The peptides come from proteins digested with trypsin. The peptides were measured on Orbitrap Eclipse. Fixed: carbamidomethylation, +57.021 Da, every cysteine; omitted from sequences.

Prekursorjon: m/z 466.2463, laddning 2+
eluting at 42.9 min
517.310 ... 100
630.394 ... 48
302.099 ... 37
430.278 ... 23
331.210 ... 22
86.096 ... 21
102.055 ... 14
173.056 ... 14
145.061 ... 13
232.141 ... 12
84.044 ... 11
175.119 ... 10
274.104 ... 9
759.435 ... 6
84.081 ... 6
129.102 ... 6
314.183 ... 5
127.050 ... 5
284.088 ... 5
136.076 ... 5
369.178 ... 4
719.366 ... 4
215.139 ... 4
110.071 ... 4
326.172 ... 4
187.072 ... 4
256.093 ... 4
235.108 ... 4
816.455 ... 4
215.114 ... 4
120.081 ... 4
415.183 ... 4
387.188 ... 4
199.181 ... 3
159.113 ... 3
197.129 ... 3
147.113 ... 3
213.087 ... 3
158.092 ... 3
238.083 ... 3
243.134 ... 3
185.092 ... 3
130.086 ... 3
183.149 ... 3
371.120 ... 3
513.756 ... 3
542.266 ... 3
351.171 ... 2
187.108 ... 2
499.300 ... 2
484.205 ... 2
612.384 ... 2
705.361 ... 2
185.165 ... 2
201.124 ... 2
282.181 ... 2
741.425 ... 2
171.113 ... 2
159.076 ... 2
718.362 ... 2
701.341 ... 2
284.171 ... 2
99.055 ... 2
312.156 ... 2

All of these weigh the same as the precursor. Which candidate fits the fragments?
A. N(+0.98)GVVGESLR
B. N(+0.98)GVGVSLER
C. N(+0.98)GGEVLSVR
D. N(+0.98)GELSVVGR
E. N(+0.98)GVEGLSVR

Result: D, N(+0.98)GELSVVGR. Per candidate, the matched b and y ions number 4 for A, 4 for B, 4 for C, 11 for D and 4 for E.

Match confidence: firm
Fragment assignments:
84.044 → immonium E-H2O
86.096 → immonium L/I
102.055 → immonium E
145.061 → a2
158.092 → y1-NH3
159.076 → int GE-CO
159.113 → int SV-CO
173.056 → b2
175.119 → y1
187.072 → int GE
187.108 → int SV
201.124 → int LS
215.114 → y2-NH3
215.139 → int EL-CO
232.141 → y2
243.134 → int EL
274.104 → a3
284.088 → b3-H2O
302.099 → b3
314.183 → y3-NH3
331.210 → y3
387.188 → a4
415.183 → b4
430.278 → y4
484.205 → b5-H2O
499.300 → y5-H2O
517.310 → y5
612.384 → y6-H2O
630.394 → y6
741.425 → y7-H2O
759.435 → y7
816.455 → y8